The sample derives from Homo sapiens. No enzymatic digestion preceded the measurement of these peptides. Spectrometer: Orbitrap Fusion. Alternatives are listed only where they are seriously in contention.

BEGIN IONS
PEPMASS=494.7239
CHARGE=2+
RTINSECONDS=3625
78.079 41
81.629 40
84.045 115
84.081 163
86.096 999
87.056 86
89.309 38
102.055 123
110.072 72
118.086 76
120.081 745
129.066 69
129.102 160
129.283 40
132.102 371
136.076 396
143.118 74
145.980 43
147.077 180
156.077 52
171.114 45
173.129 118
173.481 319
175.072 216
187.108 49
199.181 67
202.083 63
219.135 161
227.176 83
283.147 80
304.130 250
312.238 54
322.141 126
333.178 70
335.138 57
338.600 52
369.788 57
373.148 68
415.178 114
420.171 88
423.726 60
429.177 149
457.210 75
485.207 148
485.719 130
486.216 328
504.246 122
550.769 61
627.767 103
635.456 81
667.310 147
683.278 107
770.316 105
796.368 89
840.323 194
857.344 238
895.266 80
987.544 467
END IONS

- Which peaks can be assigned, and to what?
  y1 = 132.102, y2 = 219.135, y3 = 333.178, y5 = 504.246, y6 = 667.310, b2 = 175.072, b3 = 322.141, b4 = 485.207, b7 = 770.316, b8 = 857.344, y7-H2O = 796.368, b3-H2O = 304.130, b8-NH3 = 840.323, a2 = 147.077, a4 = 457.210, prec-H2O++ = 485.719, int. NS = 202.083, int. YGN = 335.138, int. GNNS = 373.148, imm. L/I = 86.096, imm. N = 87.056, imm. F = 120.081, imm. Y = 136.076

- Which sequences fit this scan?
  #1 SSFYGNNSL (firm)

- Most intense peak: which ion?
  At m/z 86.096 the ion is imm. L/I, which denotes the immonium ion of leucine or isoleucine.

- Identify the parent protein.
  Pumilio homolog 1 (PUM1, Q14671), residues 643 to 651.

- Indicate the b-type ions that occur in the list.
  b2, b3, b4, b7 and b8.

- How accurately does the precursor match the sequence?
  Since the calculated m/z is 494.7222, the error works out to +3.5 ppm.